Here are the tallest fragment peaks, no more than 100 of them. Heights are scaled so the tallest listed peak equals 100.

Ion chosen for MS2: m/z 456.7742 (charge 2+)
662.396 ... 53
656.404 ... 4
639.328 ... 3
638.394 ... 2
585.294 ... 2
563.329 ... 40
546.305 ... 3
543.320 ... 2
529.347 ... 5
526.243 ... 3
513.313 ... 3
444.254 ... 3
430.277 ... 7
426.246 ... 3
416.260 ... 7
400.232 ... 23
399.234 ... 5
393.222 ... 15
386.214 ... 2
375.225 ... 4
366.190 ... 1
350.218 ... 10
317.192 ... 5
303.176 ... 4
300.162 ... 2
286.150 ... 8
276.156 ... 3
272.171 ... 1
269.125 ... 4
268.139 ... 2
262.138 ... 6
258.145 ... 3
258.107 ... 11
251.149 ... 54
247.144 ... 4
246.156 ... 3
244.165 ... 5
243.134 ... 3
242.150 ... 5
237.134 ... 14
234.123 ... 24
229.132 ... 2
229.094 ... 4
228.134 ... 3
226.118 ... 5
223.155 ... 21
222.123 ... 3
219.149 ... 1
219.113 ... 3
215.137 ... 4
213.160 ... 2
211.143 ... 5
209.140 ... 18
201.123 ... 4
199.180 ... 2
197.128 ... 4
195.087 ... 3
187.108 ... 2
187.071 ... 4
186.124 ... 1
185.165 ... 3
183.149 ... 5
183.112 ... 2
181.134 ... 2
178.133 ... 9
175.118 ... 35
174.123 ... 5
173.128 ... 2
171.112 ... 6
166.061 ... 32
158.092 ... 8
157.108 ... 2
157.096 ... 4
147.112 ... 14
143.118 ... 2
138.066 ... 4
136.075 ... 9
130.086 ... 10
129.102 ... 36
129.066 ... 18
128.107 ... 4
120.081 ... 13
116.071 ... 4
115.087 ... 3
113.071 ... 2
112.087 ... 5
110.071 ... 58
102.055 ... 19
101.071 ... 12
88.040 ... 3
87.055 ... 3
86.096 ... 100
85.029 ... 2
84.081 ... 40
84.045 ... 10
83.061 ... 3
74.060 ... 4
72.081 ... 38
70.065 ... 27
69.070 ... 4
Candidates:
- LHVFLQR | 0.99
PTMs: none
Formula: C43H69N13O9
Monoisotopic mass: 911.5341 Da
Precursor mass error: -0.3 ppm
Explained intensity: 54%
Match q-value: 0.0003
Source protein: AMP deaminase (AMD1, P15274)
Neutral mass: 911.534 Da
Order not fixed by the main ion series: none
Peak labels:
mz,ion
86.096,immonium L/I
110.071,immonium H
251.149,b2
662.396,y5
563.329,y4
72.081,immonium V
175.118,y1
400.232,y6^2+
223.155,a2
209.140,internal HV-CO
237.134,internal HV
120.081,immonium F
101.071,immonium Q
84.045,immonium Q-NH3
350.218,b3
286.150,y2-NH3
158.092,y1-NH3
416.260,y3
399.234,y3-NH3
112.087,immonium R-NH3
242.150,internal LQ
303.176,y2
247.144,internal VF
546.305,y4-NH3
157.108,y1-H2O
219.149,internal VF-CO

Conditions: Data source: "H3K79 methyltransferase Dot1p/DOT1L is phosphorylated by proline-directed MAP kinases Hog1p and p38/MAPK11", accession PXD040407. Biological source: Saccharomyces cerevisiae. Recorded for this sample: material: purified Dot1p protein (gel band). Digestion of the proteins employed trypsin. Acquisition was done on Q Exactive HF.